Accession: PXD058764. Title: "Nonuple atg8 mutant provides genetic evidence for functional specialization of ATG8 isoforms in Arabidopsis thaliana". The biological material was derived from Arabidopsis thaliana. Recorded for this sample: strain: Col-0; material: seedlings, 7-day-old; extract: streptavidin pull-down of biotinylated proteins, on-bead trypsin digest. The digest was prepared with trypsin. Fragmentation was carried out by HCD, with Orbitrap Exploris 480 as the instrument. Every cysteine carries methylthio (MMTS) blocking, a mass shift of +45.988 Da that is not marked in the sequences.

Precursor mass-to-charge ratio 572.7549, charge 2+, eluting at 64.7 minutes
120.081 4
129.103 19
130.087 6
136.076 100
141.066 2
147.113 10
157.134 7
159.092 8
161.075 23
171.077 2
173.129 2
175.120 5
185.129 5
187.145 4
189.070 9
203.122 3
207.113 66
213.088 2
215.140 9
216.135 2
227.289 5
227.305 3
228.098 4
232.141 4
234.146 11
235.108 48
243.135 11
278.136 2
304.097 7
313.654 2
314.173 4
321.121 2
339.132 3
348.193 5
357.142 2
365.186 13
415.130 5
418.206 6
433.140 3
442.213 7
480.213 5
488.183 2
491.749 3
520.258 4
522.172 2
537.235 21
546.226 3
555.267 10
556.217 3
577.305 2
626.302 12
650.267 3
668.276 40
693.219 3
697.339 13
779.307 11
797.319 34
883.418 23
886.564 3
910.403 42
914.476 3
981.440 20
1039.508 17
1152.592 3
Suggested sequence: YALEMGDMSK
Match confidence: 0.99
Lower-ranked matches: none
Modifications: none | Molecular formula: C48H77N11O17S2 | Precursor error: +1.1 ppm | Share of listed intensity explained: 74%
Annotated peaks: 129.10 y(1)-H2O; 130.09 y(1)-NH3; 136.08 Imm-Y; 147.11 y(1); 157.13 AL-CO internal; 161.08 MG-CO internal; 185.13 AL internal; 189.07 MG internal; 207.11 a(2); 215.14 LE-CO internal; 216.14 y(2)-H2O; 234.15 y(2); 235.11 b(2); 243.14 LE internal; 304.10 MGD internal; 314.17 ALE internal; 348.19 b(3); 365.19 y(3); 433.14 EMGD internal; 480.21 y(4); 537.24 y(5); 650.27 y(6)-H2O; 668.28 y(6); 779.31 y(7)-H2O; 797.32 y(7); 910.40 y(8); 981.44 y(9)